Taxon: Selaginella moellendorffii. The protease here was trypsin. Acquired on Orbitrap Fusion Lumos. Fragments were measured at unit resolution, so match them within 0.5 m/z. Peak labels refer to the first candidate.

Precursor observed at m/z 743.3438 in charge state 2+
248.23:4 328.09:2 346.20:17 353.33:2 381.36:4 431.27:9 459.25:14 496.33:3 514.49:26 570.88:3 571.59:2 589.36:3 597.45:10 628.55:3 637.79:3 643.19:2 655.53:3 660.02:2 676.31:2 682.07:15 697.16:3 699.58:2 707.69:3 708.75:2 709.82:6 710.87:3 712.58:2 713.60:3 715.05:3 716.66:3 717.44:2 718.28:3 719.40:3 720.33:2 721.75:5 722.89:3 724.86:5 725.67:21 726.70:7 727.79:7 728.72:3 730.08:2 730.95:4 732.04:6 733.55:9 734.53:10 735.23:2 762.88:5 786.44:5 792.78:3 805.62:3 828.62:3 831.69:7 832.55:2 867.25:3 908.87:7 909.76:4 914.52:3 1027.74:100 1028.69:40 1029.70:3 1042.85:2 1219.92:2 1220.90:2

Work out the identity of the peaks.
b3+ at 346.20 | a4+ at 431.27 | b4+ at 459.25 | y9++ at 514.49 | y5+ at 589.36 | b6+ at 655.53 | y6-H2O+ at 699.58 | prec-H2O++ at 734.53 | y9+ at 1027.74 | y9+ isotope at 1028.69

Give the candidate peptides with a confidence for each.
#1 DDDIPVNQDEVAR (secure)

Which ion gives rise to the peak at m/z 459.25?
Ion b4+ is the peak at m/z 459.25: the first 4 residues (DDDI), charge 1+.

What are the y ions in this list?
y5 and y9.

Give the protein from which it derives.
Carboxypeptidase (SCPLe2-1, D8R643), residues 131 to 143 (other genes whose proteins hold it: 1).